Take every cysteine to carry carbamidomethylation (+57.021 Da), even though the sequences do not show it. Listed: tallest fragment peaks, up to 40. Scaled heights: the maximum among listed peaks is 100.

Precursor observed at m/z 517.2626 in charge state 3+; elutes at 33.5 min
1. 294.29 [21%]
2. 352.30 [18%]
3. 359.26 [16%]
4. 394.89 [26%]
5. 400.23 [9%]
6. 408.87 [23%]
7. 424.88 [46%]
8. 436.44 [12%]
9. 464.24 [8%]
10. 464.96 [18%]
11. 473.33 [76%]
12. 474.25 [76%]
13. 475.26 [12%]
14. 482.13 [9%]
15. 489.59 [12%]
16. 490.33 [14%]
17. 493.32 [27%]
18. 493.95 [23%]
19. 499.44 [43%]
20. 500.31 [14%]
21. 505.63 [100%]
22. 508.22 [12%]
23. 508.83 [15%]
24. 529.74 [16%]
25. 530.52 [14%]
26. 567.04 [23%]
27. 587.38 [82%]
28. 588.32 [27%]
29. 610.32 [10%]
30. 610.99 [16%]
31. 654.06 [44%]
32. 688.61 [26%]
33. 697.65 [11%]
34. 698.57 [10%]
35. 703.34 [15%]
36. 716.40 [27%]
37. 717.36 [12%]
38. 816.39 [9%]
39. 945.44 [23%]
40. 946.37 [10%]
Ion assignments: 359.26 [y3], 587.38 [y5], 294.29 [y5^2], 716.40 [y6], 493.32 [y8^2], 567.04 [y9^2], 610.32 [y10^2], 654.06 [y11^2], 436.44 [y11^3], 482.13 [b8^2], 688.61 [b12^2], 400.23 [b4-H2O], 703.34 [b6-H2O], 352.30 [b6-H2O^2], 816.39 [b7-H2O], 408.87 [b7-H2O^2], 945.44 [b8-H2O], 473.33 [b8-H2O^2], 588.32 [y5 13C], 717.36 [y6 13C], 946.37 [b8-H2O 13C]
Call: ENSSM[Oxidation]RLELDALR
How sure: 99%
Modified residues: oxidation on M5
Formula: C62H108N20O24S
Mass error: +6.0 ppm
Backbone bonds with an ion: 8 of 12
Measured neutral mass: 1548.766 Da

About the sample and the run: The sample: run type: standard; material: synthetic tryptic peptide pool. The measurements used Orbitrap Fusion ETD as the mass spectrometer and CID for fragmentation. Fragment m/z values are accurate only to about 0.5. Origin: chemical peptide synthesis.